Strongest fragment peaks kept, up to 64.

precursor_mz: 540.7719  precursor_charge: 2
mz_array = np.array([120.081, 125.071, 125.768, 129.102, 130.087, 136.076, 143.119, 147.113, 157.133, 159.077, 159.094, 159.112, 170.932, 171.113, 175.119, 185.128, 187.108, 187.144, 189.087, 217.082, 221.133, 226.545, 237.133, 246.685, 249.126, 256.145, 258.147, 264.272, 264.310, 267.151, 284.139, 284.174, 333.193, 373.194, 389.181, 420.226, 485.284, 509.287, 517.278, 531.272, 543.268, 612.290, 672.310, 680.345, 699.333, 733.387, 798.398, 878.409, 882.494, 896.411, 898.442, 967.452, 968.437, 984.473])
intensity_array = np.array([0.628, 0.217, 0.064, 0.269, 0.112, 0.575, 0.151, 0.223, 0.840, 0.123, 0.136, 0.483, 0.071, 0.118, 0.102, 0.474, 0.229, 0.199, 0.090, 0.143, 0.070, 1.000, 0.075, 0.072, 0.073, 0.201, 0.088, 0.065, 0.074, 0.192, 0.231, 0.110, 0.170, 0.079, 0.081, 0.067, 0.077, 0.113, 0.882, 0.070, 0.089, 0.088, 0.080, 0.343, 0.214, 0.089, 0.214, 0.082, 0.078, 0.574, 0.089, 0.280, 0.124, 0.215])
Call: LASEYPSWK, probability 99%
Modified residues: none | Formula: C51H73N11O15 | Calculated monoisotopic mass: 1079.5288 Da | Explained intensity: 46% | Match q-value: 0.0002 | Precursor neutral mass: 1079.529 Da
Peak identities: 129.102 [y1-H2O]; 130.087 [y1-NH3]; 136.076 [imm. Y]; 147.113 [y1]; 157.133 [a2]; 159.077 [int AS]; 159.094 [imm. W]; 185.128 [b2]; 189.087 [int SE-CO]; 217.082 [int SE]; 333.193 [y2]; 420.226 [y3]; 517.278 [y4]; 680.345 [y5]; 878.409 [y7-H2O]; 896.411 [y7]; 967.452 [y8]

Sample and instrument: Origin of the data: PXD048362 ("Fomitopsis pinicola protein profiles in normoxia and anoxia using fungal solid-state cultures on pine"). The sample was sourced from Fomitopsis pinicola. For digestion, trypsin was used. The spectra were recorded on Orbitrap Exploris 480.